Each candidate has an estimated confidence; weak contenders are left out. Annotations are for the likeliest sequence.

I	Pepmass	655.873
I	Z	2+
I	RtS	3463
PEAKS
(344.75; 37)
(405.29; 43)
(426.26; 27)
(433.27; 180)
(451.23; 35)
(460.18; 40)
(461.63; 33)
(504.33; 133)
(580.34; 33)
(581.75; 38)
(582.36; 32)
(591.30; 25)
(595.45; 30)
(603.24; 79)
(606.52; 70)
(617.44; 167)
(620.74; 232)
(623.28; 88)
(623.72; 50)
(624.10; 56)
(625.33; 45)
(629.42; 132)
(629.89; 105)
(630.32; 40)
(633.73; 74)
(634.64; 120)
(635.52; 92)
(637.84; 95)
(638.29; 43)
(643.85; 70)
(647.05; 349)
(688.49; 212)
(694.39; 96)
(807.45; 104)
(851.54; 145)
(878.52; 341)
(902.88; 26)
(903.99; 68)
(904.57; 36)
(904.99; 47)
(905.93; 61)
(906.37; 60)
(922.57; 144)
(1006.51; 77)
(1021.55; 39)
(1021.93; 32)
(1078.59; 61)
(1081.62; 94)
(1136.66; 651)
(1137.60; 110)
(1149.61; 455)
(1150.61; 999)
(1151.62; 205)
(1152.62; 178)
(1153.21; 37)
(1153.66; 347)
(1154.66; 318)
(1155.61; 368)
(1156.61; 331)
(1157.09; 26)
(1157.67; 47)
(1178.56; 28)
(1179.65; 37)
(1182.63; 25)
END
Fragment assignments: a1 405.29, b1 433.27, b2 504.33, b3 617.44, y5 623.28, prec-H2O²⁺ 647.05, b4 688.49, y6 694.39, y7 807.45, b5 851.54, y8 878.52, b6-H2O 904.57, b6 922.57, b7 1021.55, b8 1136.66, b8 iso1 1137.60
Suggested sequence: (tmtpro)-QAIAYAVDR (0.99)
Modified residues: a TMTpro tag on the N-terminus; Elemental formula: C52[13C]7H96N14[15N]2O17; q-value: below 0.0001; Taxon: Streptomyces formicae; Neutral mass: 1309.731 Da; Order not fixed by the main ion series: none

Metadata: Organism: Streptomyces formicae. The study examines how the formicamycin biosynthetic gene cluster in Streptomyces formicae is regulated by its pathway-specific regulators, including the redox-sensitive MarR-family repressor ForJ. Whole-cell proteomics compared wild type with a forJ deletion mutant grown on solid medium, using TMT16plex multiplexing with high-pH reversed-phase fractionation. Sample conditions: material: whole-cell biomass; medium: SFM agar; time: 5 days growth. Proteins were digested with trypsin. Peptides were fragmented with CID and the spectra were recorded on Orbitrap Eclipse. Low-resolution MS/MS; allow 0.5 m/z on fragment masses.